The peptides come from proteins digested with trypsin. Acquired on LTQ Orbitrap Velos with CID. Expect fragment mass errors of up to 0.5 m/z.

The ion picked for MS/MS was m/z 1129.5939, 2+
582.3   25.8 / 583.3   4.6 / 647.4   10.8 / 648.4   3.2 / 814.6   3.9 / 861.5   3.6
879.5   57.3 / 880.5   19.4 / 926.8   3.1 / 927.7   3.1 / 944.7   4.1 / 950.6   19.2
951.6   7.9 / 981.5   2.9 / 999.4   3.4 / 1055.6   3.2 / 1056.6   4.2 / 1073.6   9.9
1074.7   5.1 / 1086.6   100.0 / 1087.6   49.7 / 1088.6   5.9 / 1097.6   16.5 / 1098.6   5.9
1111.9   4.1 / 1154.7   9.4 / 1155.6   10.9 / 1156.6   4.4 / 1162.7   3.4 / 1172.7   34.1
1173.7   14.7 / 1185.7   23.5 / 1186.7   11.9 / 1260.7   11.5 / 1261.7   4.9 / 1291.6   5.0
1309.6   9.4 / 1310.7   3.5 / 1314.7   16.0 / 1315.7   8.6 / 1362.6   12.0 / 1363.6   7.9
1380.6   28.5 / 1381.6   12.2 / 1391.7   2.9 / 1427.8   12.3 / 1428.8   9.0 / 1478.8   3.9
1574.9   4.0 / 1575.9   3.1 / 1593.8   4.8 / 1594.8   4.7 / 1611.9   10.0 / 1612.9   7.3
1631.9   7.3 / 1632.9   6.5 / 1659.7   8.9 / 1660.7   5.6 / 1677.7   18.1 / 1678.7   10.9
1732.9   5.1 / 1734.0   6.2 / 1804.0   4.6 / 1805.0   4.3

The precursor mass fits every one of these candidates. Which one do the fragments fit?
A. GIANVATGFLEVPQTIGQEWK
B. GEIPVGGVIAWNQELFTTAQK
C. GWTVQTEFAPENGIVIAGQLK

Answer: A
Ion matches (b and y): 15 for A, 0 for B and 1 for C.

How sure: firm
Fragment annotation:
m/z 647.4: y5+
m/z 861.5: y7+
m/z 1086.6: y9+
m/z 1185.7: y10+
m/z 1314.7: y11+
m/z 1427.8: y12+
m/z 1574.9: y13+
m/z 1631.9: y14+
m/z 1732.9: y15+
m/z 1804.0: y16+
m/z 944.7: b10+
m/z 1073.6: b11+
m/z 1172.7: b12+
m/z 1611.9: b16+
m/z 814.6: b9-NH3+
m/z 1055.6: b11-H2O+
m/z 1056.6: b11-NH3+
m/z 1154.7: b12-H2O+
m/z 1155.6: b12-NH3+
m/z 1593.8: b16-H2O+
m/z 648.4: y5+ 13C
m/z 1074.7: b11+ 13C
m/z 1087.6: y9+ 13C
m/z 1156.6: b12-NH3+ 13C
m/z 1173.7: b12+ 13C
m/z 1186.7: y10+ 13C
m/z 1315.7: y11+ 13C
m/z 1428.8: y12+ 13C
m/z 1575.9: y13+ 13C
m/z 1612.9: b16+ 13C
m/z 1632.9: y14+ 13C
m/z 1734.0: y15+ 13C
m/z 1805.0: y16+ 13C